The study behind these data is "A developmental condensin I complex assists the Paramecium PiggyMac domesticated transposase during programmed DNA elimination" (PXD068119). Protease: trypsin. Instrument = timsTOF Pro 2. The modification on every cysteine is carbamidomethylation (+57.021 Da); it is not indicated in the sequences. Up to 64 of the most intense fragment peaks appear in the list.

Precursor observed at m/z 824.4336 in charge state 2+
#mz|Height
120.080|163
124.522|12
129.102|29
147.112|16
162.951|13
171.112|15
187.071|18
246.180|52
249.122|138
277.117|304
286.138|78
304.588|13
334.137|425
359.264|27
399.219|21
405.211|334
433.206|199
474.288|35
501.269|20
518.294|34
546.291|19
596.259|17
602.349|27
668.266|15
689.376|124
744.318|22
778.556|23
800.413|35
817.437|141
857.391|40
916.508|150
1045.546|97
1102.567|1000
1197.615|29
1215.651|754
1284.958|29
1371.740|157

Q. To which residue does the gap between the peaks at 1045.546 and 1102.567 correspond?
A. Spacing 57.021 -> glycine (G), residue mass 57.021.

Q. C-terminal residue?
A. That is lysine (K).

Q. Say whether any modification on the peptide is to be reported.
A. Negative.

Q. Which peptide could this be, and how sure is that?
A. {"FEGVIGEVQSQDIVK": "almost certain, 99%"}

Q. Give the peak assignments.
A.
147.112,y_1
246.180,y_2
359.264,y_3
474.288,y_4
602.349,y_5
689.376,y_6
817.437,y_7
916.508,y_8
1045.546,y_9
1102.567,y_10
1215.651,y_11
1371.740,y_13
277.117,b_2
334.137,b_3
433.206,b_4
546.291,b_5
129.102,y_1-H2O
800.413,y_7-NH3
249.122,a_2
405.211,a_4
518.294,a_5
171.112,internal IG
187.071,internal EG
286.138,internal EGV
399.219,internal EGVI
120.080,imm F

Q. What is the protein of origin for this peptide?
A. TCTP domain-containing protein (GSPATT00016954001, A0DHQ0), residues 45 to 59; it is shared, with other genes numbering 3.

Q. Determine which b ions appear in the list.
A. b2, b3, b4 and b5.

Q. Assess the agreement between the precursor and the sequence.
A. Calculated m/z 824.4331 implies an error of +0.7 ppm.

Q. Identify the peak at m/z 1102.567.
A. The peak at m/z 1102.567 comes from y_10, that is, the last 10 residues (GEVQSQDIVK), charge 1+.